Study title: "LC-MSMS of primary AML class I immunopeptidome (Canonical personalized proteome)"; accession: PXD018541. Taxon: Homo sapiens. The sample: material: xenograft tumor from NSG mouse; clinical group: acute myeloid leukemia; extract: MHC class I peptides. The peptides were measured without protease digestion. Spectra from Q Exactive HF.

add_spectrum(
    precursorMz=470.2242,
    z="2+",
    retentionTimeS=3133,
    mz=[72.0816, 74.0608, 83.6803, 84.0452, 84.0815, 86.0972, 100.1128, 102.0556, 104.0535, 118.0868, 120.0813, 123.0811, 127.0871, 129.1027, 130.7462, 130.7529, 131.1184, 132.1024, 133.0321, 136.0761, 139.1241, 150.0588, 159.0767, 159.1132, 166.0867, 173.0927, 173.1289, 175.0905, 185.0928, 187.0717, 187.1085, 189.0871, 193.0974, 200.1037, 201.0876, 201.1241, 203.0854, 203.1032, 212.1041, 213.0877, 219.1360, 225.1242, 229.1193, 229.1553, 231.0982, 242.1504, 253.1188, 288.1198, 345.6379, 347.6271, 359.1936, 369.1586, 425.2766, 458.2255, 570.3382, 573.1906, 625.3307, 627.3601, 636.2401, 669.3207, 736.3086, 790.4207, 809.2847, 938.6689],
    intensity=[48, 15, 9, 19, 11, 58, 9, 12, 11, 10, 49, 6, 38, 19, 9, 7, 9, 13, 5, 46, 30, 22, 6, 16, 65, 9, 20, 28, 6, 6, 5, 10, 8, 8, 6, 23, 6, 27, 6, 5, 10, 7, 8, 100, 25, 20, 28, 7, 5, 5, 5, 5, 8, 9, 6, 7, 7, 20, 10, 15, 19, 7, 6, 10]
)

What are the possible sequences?
TEGVAQTSF
Confidence in the match: very high

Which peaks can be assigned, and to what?
72.08 = imm V, 74.06 = a1, 84.05 = imm E-H2O, 102.06 = imm E, 120.08 = imm F, 166.09 = y1, 203.10 = a2, 213.09 = b2-H2O, 231.10 = b2, 253.12 = y2, 288.12 = b3, 458.23 = b5, 669.32 = b7-H2O

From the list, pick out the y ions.
y1 and y2.

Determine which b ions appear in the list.
b2, b3 and b5.